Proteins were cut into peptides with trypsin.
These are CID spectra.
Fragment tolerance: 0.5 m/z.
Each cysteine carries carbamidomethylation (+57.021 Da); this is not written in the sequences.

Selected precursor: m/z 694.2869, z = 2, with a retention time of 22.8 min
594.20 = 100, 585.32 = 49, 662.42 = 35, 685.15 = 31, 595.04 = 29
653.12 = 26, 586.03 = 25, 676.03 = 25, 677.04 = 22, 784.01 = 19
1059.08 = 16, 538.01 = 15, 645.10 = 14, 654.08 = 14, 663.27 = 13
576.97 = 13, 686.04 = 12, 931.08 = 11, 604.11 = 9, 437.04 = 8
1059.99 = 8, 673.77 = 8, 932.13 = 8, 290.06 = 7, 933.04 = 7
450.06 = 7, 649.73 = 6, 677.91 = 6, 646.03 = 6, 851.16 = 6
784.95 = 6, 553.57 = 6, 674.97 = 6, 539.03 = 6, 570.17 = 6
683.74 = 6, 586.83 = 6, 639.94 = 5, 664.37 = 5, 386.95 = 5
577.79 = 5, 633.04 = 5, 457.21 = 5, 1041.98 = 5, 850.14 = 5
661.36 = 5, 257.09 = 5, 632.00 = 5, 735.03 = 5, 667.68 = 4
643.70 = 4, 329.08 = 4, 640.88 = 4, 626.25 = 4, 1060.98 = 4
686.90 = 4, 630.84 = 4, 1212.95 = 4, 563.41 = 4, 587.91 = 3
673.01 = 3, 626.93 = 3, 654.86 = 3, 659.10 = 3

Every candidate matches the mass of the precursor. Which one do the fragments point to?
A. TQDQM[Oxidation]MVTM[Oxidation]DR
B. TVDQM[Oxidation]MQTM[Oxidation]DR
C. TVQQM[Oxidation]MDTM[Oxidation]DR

The answer is C.

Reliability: probable, 90%
Alternatives: TVQQMM[Oxidation]DTM[Oxidation]DR [outside chance, 5%]
Assigned peaks for the leading candidate:
y9^2	594.20
y9-18^2	585.32
precursor-18^2	685.15
y5	653.12
b5-18	586.03
y6	784.01
y8	1059.08
y4	538.01
y5 isotope	654.08
y7	931.08
b5	604.11
y3	437.04
y8 isotope	1059.99
y7 isotope	932.13
y2	290.06
y6 isotope	784.95
y4 isotope	539.03
b7	850.14
b6	735.03
y10^2	643.70
b3	329.08